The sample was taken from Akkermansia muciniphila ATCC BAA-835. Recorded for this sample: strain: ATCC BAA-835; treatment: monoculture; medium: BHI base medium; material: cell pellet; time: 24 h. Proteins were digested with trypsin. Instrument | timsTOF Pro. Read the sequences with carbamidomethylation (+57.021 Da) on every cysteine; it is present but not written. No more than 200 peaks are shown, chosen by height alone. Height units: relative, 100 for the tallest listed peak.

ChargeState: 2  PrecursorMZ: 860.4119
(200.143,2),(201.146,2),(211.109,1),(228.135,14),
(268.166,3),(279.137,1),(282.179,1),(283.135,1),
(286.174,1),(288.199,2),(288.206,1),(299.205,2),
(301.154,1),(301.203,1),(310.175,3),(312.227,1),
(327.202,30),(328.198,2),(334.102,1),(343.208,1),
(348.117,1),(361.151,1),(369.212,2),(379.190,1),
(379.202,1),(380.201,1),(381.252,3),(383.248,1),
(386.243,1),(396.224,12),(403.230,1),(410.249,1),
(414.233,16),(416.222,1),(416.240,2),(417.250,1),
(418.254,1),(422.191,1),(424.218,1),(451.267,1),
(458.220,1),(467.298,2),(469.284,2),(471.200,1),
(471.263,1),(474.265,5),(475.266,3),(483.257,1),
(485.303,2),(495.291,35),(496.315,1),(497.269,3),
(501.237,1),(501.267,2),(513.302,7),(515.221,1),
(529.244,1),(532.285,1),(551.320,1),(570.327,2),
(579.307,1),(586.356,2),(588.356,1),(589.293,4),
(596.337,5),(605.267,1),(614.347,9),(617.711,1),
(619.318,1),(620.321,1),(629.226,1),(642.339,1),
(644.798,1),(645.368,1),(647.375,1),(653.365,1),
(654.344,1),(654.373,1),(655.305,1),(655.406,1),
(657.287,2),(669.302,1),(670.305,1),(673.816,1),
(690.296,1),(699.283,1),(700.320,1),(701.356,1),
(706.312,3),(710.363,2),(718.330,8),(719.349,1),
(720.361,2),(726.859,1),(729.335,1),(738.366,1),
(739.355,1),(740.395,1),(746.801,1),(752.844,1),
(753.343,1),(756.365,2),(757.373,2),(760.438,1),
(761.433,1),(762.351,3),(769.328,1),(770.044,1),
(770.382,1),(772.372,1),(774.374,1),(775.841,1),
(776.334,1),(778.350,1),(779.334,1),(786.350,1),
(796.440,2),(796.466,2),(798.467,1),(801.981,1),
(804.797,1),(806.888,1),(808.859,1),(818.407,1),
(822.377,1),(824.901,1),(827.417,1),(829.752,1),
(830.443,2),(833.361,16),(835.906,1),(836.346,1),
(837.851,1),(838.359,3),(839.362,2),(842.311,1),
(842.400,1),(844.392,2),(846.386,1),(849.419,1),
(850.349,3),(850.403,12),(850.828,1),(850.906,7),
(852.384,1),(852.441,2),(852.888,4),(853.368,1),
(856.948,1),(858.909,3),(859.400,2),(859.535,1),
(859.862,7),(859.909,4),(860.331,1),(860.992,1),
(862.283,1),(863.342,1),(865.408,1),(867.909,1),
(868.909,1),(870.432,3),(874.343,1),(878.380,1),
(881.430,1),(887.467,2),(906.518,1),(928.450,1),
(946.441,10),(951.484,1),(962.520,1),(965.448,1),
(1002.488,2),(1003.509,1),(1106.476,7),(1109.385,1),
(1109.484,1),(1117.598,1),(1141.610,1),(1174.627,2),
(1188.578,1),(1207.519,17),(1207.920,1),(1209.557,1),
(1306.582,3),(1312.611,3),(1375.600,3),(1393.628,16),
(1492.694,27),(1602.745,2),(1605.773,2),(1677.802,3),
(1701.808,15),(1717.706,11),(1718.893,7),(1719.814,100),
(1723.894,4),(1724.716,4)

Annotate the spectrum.
1719.814 is parent, 495.291 is b5-H2O, 327.202 is b3, 1492.694 is y13, 1207.519 is y10, 1393.628 is y12, 833.361 is y7, 414.233 is b4, 228.135 is b2, 396.224 is b4-H2O, 946.441 is y8, 614.347 is b6, 718.330 is y6, 1106.476 is y9, 513.302 is b5, 474.265 is y4, 596.337 is b6-H2O, 589.293 is y5, 1375.600 is y12-H2O, 870.432 is b8-NH3, 310.175 is b3-NH3, 1306.582 is y11, 475.266 is y4 isotope, 268.166 is VSV-H2O internal, 887.467 is b8, 756.365 is b7-H2O, 757.373 is b7-H2O isotope, 586.356 is a6, 1605.773 is y14, 299.205 is a3, 200.143 is a2, 1002.488 is b9, 361.151 is VTC internal, 774.374 is b7, 417.250 is y3, 288.206 is y2, 211.109 is b2-NH3, 286.174 is VSV internal, 644.798 is y11-H2O^2, 418.254 is y3 isotope, 700.320 is y6-H2O, 928.450 is y8-H2O

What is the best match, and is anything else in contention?
NLVSVTCLDEDGEIR [99%]
Looks chimeric with: SLAAMAGSTVNALGTAQR/2 at m/z 859.94, with 532.285 is y5, 645.368 is y6, 830.443 is y8, 1117.598 is y11